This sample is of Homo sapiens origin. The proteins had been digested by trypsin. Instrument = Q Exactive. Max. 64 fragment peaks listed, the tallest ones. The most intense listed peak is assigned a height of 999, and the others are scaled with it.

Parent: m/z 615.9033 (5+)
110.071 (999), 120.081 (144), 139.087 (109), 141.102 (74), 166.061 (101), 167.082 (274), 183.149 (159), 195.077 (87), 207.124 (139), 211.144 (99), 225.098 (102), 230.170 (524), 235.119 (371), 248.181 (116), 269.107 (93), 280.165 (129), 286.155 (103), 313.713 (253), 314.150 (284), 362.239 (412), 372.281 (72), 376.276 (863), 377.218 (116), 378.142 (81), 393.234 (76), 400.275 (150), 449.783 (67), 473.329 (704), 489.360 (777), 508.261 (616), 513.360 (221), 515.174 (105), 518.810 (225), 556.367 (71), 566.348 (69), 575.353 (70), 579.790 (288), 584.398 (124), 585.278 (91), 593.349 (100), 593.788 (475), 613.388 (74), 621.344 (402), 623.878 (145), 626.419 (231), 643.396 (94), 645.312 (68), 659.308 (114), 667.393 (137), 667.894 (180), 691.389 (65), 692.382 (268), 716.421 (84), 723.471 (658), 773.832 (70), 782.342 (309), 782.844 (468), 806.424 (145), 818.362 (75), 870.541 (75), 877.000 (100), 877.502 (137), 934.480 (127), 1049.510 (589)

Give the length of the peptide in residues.
A total of 22 residues.

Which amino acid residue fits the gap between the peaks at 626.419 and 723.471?
With a residue mass of 97.053, proline (P) matches the gap of 97.052.

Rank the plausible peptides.
#1 [TMT6plex]-YDLANQDHMMDAPPLS[Phospho]PFPHIK[TMT6plex], near certain

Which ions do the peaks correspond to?
immonium H 110.071, y1 376.276, y2 489.360, y4 723.471, b2 508.261, b7 1049.510, tag ion 230.170, b8++ 593.788, b11++ isotope 782.844, y4++ 362.239, b3 621.344, internal PH 235.119, b11++ 782.342, b4 692.382, y3++ 313.713, y3 626.419, y7-H3PO4++ 518.810, internal PL-CO 183.149, y9-H3PO4++ 623.878, b5 806.424, immonium F 120.081, internal PH-CO 207.124, b6 934.480, b9++ 659.308, internal DHMM 515.174, a3 593.349, internal PL 211.144, internal HM 269.107, b8-NH3++ 585.278, internal PLS[Phospho] 378.142, b1 393.234, y5 870.541, b11-NH3++ 773.832, y8-H3PO4++ 575.353

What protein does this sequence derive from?
Retinoblastoma-like protein 1 (RBL1, P28749), residues 949 to 970.

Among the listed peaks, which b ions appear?
b1, b2, b3, b4, b5, b6, b7, b8, b9 and b11.

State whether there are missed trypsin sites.
No, none.